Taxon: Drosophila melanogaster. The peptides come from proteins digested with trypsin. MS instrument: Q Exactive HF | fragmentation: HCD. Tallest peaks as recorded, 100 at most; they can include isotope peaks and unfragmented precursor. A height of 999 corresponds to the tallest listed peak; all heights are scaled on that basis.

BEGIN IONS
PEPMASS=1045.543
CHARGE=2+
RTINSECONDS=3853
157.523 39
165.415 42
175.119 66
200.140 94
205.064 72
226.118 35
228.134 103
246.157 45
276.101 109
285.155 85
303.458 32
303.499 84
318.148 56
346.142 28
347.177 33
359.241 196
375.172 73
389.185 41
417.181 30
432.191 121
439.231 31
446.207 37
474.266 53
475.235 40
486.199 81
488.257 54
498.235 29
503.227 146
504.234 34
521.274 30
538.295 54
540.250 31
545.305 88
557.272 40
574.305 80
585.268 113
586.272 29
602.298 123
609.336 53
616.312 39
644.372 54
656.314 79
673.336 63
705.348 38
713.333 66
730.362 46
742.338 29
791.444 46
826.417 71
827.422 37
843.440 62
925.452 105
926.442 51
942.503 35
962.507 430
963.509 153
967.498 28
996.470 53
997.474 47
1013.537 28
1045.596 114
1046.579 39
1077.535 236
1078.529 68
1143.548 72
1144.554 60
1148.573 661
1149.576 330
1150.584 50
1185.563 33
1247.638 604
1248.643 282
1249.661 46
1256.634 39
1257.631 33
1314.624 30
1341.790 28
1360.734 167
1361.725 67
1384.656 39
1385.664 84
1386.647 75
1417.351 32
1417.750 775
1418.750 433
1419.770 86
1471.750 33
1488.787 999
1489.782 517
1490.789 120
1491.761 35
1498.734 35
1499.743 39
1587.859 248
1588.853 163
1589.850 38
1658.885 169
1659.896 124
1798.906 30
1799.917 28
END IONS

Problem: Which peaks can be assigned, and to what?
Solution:
y1	175.12
a2	200.14
int. GM(+15.99)	205.06
b2	228.13
y2	246.16
int. GM(+15.99)A	276.10
b3	285.16
int. IGM(+15.99)	318.15
y3	359.24
int. GM(+15.99)AV	375.17
int. IGM(+15.99)A	389.19
b4	432.19
b5-CH4SO	439.23
y4	474.27
a5	475.24
b5-NH3	486.20
b5	503.23
b5 iso1	504.23
b6-CH4SO	538.30
y5	545.31
a6	574.31
b6-NH3	585.27
b6-NH3 iso1	586.27
b6	602.30
b7-CH4SO	609.34
y6	644.37
b7-NH3	656.31
b7	673.34
b8-NH3	713.33
b8	730.36
y7	791.44
b9-NH3	826.42
b9-NH3 iso1	827.42
b9	843.44
b10	942.50
y9	962.51
y9 iso1	963.51
b11	1013.54
y10	1077.54
y10 iso1	1078.53
y11	1148.57
y11 iso1	1149.58
y11 iso2	1150.58
y12	1247.64
y12 iso1	1248.64
y13	1360.73
y14	1417.75
y14 iso1	1418.75
y15-NH3	1471.75
y15	1488.79
y15 iso1	1489.78
y15 iso2	1490.79
y16	1587.86
y16 iso1	1588.85
y16 iso2	1589.85
y17	1658.89
y17 iso1	1659.90

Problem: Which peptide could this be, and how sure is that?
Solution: NIGM(+15.99)AVAGLVADGNFVADIAR (confident)